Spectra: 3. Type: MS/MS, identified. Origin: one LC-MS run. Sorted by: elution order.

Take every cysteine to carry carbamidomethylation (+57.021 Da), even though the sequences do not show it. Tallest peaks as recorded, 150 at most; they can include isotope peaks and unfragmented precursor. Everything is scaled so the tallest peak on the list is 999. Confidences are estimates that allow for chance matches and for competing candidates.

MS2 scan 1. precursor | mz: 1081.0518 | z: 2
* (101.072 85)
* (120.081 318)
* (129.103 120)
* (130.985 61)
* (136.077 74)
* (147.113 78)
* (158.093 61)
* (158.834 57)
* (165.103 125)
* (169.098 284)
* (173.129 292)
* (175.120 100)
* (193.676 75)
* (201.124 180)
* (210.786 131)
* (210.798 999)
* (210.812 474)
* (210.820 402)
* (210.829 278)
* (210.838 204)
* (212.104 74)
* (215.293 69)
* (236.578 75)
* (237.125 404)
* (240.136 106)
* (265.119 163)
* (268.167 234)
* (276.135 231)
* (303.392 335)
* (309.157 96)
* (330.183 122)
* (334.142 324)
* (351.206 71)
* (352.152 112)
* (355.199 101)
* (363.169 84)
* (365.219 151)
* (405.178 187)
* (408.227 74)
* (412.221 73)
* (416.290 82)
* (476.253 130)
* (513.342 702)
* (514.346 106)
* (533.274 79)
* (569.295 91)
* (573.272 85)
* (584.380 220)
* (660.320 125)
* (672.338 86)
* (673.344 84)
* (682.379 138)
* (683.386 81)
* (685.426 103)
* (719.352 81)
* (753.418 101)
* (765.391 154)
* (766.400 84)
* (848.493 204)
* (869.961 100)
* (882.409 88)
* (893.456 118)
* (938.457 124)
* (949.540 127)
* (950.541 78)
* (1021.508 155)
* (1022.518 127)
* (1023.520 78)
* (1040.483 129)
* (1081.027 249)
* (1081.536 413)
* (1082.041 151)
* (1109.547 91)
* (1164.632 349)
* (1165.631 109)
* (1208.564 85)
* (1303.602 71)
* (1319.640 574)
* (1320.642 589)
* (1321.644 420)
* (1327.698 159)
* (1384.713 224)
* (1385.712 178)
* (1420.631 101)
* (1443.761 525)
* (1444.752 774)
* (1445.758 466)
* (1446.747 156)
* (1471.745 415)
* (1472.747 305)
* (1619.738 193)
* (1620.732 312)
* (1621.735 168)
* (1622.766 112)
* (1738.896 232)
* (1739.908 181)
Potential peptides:
* TYSAPAVSGYSQTYTAPAVVK (0.99)
Explained peaks: y(5) 513.342; y(14) 1471.745; a(2) 237.125; y(11) 1164.632; b(3)-H2O 334.142; y(14) isotope 1472.747; PAV internal 268.167; y(17) 1738.896; y(13) 1384.713; y(6) 584.380; y(8) 848.493; b(4)-H2O 405.178; y(17) isotope 1739.908; y(13) isotope 1385.712; b(2) 265.119; y(12) 1327.698; y(20)-H2O(2+) 1021.508; y(9) 949.540; y(1)-H2O 129.103; b(3) 352.152; y(11) isotope 1165.631; y(5) isotope 514.346; APA internal 240.136; y(7) 685.426; PAVS internal 355.199; y(17)(2+) 869.961; b(7)-H2O 672.338; immonium Q 101.072; b(6)-H2O 573.272; y(4) 416.290; y(9) isotope 950.541; y(1) 147.113; immonium Y 136.077; PAVSG internal 412.221

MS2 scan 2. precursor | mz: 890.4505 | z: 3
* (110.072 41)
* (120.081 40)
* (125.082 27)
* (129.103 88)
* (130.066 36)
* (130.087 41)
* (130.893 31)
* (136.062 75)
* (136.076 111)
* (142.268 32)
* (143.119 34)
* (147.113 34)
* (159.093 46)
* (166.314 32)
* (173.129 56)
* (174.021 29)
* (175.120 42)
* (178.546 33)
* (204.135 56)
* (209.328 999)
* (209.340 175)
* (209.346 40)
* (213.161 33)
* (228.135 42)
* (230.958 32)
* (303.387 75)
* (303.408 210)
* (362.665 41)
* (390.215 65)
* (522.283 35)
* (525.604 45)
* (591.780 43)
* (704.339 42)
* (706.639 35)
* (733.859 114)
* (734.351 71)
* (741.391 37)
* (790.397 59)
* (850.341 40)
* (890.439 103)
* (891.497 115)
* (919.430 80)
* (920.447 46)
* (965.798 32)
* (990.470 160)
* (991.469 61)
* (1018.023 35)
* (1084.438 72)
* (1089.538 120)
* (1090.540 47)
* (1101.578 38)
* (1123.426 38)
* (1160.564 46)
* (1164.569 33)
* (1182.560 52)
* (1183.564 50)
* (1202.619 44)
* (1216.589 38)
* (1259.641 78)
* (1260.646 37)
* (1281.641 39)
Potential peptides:
* EHVRPDVYGEVQGLVASQNEAWGK isolated at M+1 (0.99)
Explained peaks: y(9) 990.470; y(10) 1089.538; b(13)(2+) 733.859; immonium Y 136.076; y(1)-H2O 129.103; y(8) 919.430; y(12) 1259.641; y(3) 390.215; y(9) isotope 991.469; b(14)(2+) 790.397; y(2) 204.135; b(10) 1182.560; b(10) isotope 1183.564; y(10) isotope 1090.540; immonium W 159.093; y(11) 1202.619; b(10)(2+) 591.780; y(6) 704.339; immonium H 110.072; y(1)-NH3 130.087; y(12) isotope 1260.646; b(4) 522.283; y(1) 147.113

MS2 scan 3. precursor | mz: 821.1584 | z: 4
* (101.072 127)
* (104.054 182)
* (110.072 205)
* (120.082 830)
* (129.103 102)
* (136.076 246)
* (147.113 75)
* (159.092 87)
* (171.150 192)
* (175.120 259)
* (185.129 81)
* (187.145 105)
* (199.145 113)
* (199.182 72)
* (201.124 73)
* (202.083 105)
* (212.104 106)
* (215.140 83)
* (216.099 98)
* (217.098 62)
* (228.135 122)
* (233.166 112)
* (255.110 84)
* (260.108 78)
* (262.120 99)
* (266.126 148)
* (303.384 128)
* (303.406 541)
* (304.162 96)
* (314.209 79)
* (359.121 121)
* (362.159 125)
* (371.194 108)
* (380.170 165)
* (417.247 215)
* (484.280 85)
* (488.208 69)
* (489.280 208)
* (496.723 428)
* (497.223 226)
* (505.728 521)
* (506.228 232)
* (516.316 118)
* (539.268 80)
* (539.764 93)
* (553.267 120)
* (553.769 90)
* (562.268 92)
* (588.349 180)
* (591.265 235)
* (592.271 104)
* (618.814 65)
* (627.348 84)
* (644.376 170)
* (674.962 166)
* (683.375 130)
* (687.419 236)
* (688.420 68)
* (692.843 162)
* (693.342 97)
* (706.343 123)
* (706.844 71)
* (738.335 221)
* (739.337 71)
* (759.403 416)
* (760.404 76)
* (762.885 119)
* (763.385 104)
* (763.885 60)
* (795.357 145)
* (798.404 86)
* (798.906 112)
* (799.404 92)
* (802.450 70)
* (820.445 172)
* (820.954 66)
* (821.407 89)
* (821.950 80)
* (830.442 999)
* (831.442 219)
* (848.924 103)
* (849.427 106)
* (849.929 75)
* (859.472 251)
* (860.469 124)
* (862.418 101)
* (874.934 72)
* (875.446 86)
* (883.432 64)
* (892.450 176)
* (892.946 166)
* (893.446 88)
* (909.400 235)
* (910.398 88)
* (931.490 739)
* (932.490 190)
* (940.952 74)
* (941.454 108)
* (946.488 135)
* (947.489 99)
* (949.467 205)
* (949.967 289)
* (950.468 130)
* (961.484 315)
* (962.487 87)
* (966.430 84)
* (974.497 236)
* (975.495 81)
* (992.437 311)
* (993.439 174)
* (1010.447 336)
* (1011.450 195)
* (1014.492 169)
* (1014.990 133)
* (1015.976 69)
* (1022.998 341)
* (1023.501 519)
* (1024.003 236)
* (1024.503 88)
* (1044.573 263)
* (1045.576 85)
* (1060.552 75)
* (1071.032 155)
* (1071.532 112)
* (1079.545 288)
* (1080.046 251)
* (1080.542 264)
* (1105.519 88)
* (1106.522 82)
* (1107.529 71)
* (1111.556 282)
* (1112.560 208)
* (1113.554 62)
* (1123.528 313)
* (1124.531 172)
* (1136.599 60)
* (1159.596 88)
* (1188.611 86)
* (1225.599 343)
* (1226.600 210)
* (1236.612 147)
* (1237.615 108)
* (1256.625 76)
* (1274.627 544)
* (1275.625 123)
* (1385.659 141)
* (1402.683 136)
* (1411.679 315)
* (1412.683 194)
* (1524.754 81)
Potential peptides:
* HQNPNFGNTLLFNSTALWNHDGDVVSNLR isolated at M+1 (0.99)
Explained peaks: immonium F 120.082; b(9)(2+) 505.728; y(18)(2+) isotope 1023.501; b(9)-H2O(2+) 496.723; y(11) 1225.599; y(18)(2+) 1022.998; b(9) 1010.447; y(12) 1411.679; b(10) 1123.528; b(9)-H2O 992.437; y(17)(2+) isotope 949.967; y(19)(2+) 1079.545; y(10) 1111.556; y(19)(2+) 2nd isotope 1080.542; y(1) 175.120; y(19)(2+) isotope 1080.046; y(8) 859.472; y(6) 687.419; y(9) 974.497; y(18)(2+) 2nd isotope 1024.003; b(5) 591.265; b(8) 909.400; b(9)(2+) isotope 506.228; b(9)-H2O(2+) isotope 497.223; b(6) 738.335; y(11) isotope 1226.600; y(4) 489.280; y(10) isotope 1112.560; y(17)(2+) 949.467; immonium H 110.072; b(9) isotope 1011.450; y(12) isotope 1412.683; VV-CO internal 171.150; y(5) 588.349; y(16)(2+) 892.450; b(9)-H2O isotope 993.439; b(10) isotope 1124.531; y(18)-NH3(2+) 1014.492; y(16)(2+) isotope 892.946; b(3) 380.170; y(19)-NH3(2+) 1071.032; b(2) 266.126; b(11) 1236.612; b(7) 795.357; y(18)-NH3(2+) isotope 1014.990; y(17)(2+) 2nd isotope 950.468; immonium Q 101.072; b(3)-H2O 362.159; y(8) isotope 860.469; y(12)(2+) 706.343; NL internal 228.135; b(10)-H2O(2+) 553.267; y(13)(2+) 762.885; VV internal 199.145; y(19)-NH3(2+) isotope 1071.532; y(14)(2+) isotope 798.906; y(17)-NH3(2+) isotope 941.454; b(11) isotope 1237.615; GDVV internal 371.194; y(15)(2+) isotope 849.427; NP internal 212.104; NS internal 202.083; TL-CO internal 187.145; y(13)(2+) isotope 763.385; b(5) isotope 592.271; y(15)(2+) 848.924; NF internal 262.120; NT internal 216.099; y(14)(2+) 2nd isotope 799.404; b(10)(2+) 562.268; b(10)-H2O(2+) isotope 553.769; y(16)(2+) 2nd isotope 893.446; b(8) isotope 910.398; b(10)-H2O 1105.519; y(18)(2+) 3rd isotope 1024.503; immonium W 159.092; y(14)(2+) 798.404; TL internal 215.140; b(10)-H2O isotope 1106.522; y(13) 1524.754; AL internal 185.129; y(9) isotope 975.495; y(15)(2+) 2nd isotope 849.929; y(17)-NH3(2+) 940.952; y(12)(2+) isotope 706.844; b(6) isotope 739.337; b(10)-H2O 2nd isotope 1107.529; y(7) 802.450; y(6) isotope 688.420; b(11)(2+) 618.814; y(16)-H2O(2+) 883.432; y(10) 2nd isotope 1113.554; y(13)(2+) 2nd isotope 763.885

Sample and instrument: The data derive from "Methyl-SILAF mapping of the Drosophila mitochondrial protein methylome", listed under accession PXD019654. The material is from Drosophila melanogaster. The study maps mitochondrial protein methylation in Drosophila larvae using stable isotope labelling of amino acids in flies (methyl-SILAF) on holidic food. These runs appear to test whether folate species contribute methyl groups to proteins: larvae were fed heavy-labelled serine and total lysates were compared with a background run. Digestion of the proteins employed trypsin. Fragmented by HCD.